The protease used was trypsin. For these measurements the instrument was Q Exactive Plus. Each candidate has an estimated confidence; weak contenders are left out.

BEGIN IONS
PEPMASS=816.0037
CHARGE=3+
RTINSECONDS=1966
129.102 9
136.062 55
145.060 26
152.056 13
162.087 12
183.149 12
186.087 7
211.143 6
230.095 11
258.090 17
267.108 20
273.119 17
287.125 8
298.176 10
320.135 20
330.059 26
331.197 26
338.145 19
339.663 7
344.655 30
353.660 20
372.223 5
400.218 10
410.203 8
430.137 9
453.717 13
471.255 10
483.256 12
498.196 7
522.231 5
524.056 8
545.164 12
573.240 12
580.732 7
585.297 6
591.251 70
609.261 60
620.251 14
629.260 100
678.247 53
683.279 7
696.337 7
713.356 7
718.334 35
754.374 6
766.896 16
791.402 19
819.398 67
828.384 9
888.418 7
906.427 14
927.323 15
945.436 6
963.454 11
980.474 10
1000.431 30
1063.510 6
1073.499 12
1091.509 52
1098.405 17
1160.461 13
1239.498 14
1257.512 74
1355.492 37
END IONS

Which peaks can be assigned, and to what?
331.197: y3; 498.196: y4; 683.279: y6; 1098.405: y10; 1355.492: y12; 678.247: y12++; 267.108: b2; 338.145: b3; 522.231: b5; 609.261: b6; 353.660: b7++; 819.398: b8; 410.203: b8++; 906.427: b9; 453.717: b9++; 963.454: b10; 1091.509: b11; 129.102: y1-H2O; 400.218: y4-H3PO4; 471.255: y5-H3PO4; 585.297: y6-H3PO4; 713.356: y7-H3PO4; 828.384: y8-H3PO4; 1000.431: y10-H3PO4; 1160.461: y11-H3PO4; 580.732: y11-H3PO4++; 1257.512: y12-H3PO4; 629.260: y12-H3PO4++; 320.135: b3-H2O; 591.251: b6-H2O; 344.655: b7-H2O++; 888.418: b9-H2O; 945.436: b10-H2O; 1073.499: b11-H2O; 791.402: a8; 1063.510: a11; 145.060: internal SG; 183.149: internal PI-CO; 186.087: internal GQ; 211.143: internal PI; 230.095: internal PC[+57.0215]-CO; 258.090: internal PC[+57.0215]; 273.119: internal SGQ; 298.176: internal SPI; 430.137: internal PC[+57.0215]GD; 483.256: internal PISGQ; 545.164: internal PC[+57.0215]GDD

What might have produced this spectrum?
HEAPSSPISGQPC[+57.0215]GDDQNAS[+79.9663]PSK 99%

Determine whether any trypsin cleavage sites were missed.
No missed sites.

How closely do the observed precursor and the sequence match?
We calculate m/z 816.0041, so the error is -0.5 ppm.

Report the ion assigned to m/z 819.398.
Ion: b8. m/z: 819.398. Corresponds to the first 8 residues (HEAPSSPI), charge 1+.